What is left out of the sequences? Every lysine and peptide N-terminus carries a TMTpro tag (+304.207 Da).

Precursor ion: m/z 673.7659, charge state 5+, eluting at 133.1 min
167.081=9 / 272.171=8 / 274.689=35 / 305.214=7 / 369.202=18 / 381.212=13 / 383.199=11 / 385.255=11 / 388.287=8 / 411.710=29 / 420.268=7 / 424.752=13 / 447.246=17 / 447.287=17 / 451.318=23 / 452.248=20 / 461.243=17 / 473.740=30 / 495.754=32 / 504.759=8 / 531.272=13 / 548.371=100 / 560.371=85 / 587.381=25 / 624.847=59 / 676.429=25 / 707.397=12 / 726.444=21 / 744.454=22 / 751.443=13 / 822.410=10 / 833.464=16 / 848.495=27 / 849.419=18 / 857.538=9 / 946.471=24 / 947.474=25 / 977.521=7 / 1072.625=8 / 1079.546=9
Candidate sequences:
1) M(+15.99)PS(+79.97)FGVSAPGKPSLEASLEVGAPK: 90%
Chemical formula: C129[13C]21H246N29[15N]6O46PS
Share of listed intensity explained: 31%
Bond coverage: 4 of 23
Observed mass: 3363.793 Da
Order not shown by the fragments: P2-V20, G21-A22
What each peak is:
- 548.371: y2+
- 274.689: y2++
- 676.429: y4+
- 587.381: int PGK
- 451.318: y1+
- 452.248: b1+
- 833.464: b11-H3PO4++
- 822.410: b5-H3PO4+
- 1079.546: b8-H3PO4+
- 305.214: whole tag

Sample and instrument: Recorded for this sample: fraction: 1. Enzyme: trypsin. Fragmentation = HCD.